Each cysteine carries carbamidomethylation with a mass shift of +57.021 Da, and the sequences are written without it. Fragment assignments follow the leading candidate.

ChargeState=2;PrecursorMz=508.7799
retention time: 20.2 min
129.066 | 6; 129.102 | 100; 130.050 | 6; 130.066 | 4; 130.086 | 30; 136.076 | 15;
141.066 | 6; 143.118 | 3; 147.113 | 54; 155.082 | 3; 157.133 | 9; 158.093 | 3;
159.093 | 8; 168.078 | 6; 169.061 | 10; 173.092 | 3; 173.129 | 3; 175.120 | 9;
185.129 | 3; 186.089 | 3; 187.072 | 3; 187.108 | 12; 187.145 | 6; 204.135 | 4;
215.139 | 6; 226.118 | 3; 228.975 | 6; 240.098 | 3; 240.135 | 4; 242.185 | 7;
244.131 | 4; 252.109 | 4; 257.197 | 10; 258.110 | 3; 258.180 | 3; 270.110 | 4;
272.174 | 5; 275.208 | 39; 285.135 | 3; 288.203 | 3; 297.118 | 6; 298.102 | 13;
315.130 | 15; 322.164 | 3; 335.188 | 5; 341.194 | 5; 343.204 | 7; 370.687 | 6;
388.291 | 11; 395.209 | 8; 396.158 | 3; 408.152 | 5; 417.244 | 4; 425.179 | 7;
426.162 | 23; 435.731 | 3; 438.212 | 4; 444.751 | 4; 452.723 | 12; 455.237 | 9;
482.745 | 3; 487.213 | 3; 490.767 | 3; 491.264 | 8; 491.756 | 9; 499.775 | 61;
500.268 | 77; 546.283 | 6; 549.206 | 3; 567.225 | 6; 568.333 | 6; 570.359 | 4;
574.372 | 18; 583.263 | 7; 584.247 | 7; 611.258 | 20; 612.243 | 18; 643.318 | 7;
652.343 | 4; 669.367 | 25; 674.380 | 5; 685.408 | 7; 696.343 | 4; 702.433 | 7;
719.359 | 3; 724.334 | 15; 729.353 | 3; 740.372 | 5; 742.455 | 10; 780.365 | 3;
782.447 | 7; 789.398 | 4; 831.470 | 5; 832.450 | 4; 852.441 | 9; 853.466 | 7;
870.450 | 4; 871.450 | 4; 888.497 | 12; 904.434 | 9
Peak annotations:
| m/z | ion |
|---|---|
| 147.113 | y1 +K |
| 275.208 | y2 +K |
| 388.291 | y3 +I |
| 574.372 | y4 +W |
| 702.433 | y5 +Q |
| 831.470 | y6 +E |
| 888.497 | y7 +G |
| 444.751 | y7²⁺ |
| 186.089 | b2 +QG |
| 315.130 | b3 +E |
| 870.450 | b7 |
| 435.731 | b7²⁺ |
| 129.102 | y1-H2O |
| 130.086 | y1-NH3 |
| 257.197 | y2-H2O |
| 258.180 | y2-NH3 |
| 685.408 | y5-NH3 |
| 343.204 | y5-NH3²⁺ |
| 168.078 | b2-H2O |
| 169.061 | b2-NH3 |
| 297.118 | b3-H2O |
| 298.102 | b3-NH3 |
| 425.179 | b4-H2O |
| 426.162 | b4-NH3 |
| 611.258 | b5-H2O |
| 612.243 | b5-NH3 |
| 724.334 | b6-H2O |
| 852.441 | b7-H2O |
| 158.093 | a2 |
| 499.775 | parent-H2O²⁺ |
| 500.268 | parent-NH3²⁺ |
| 187.072 | GE internal |
| 240.098 | EQ-H2O internal |
| 242.185 | IK internal |
| 258.110 | EQ internal |
| 159.093 | immonium W |
| 871.450 | b7 isotope |
Interpretation: QGEQWIKK
Match probability: 99%
Competing matches: none
Mods: none
Formula: C46H73N13O13
Matched intensity: 64%
Bonds covered: 7 of 7
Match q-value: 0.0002
Observed mass: 1015.545 Da

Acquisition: Conditions of this sample: organism: Metallosphaera javensis and Candidatus Micrarchaeota ARM-1; material: whole cells; treatment: co-culture with symbiont ARM-1. Enzyme used for proteolysis: trypsin. Fragment spectra were generated by HCD and measured on Orbitrap Exploris 480.